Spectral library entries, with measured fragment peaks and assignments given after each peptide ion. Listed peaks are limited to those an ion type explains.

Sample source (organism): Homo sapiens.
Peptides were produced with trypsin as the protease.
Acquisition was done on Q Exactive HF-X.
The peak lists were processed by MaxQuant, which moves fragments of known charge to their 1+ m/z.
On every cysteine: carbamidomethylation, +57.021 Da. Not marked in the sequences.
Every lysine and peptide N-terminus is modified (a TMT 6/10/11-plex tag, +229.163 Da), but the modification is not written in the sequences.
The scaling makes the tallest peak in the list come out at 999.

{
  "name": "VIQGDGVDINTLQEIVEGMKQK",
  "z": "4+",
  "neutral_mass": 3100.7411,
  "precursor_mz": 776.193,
  "moz": [198.087, 201.123, 215.139, 216.098, 229.118, 230.170, 242.150, 258.109, 272.124, 329.238, 371.192, 376.276, 442.322, 504.335, 570.382, 627.403, 742.430, 799.451, 861.592, 870.526, 898.519, 992.634, 995.534, 1013.547, 1049.654, 1126.631, 1178.696, 1240.672, 1277.765, 1323.710, 1341.722, 1390.850, 1501.881, 1519.892, 1629.939, 1630.926, 1647.951, 1761.035, 1862.087, 1958.102, 1976.127],
  "rel_int": [107, 135, 62, 152, 54, 333, 57, 119, 60, 150, 94, 276, 239, 147, 323, 63, 290, 502, 122, 63, 276, 82, 106, 999, 681, 233, 546, 87, 826, 268, 188, 649, 65, 626, 56, 320, 690, 277, 107, 99, 144],
  "annotation": ["internal NT-H2O", "internal DI-CO", "internal TL", "internal NT", "internal DI", "whole tag", "internal IQ", "internal QE", "internal DGV", "b1", "internal LQE", "y1", "b2", "y2", "b3", "b4", "b5", "b6", "y3", "a7", "b7", "y4", "b8-H2O", "b8", "y5", "b9", "y6", "b10", "y7", "b11-H2O", "b11", "y8", "y9-H2O", "y9", "y10-H2O", "y10-NH3", "y10", "y11", "y12", "y13-H2O", "y13"]
}
Match probability: 99%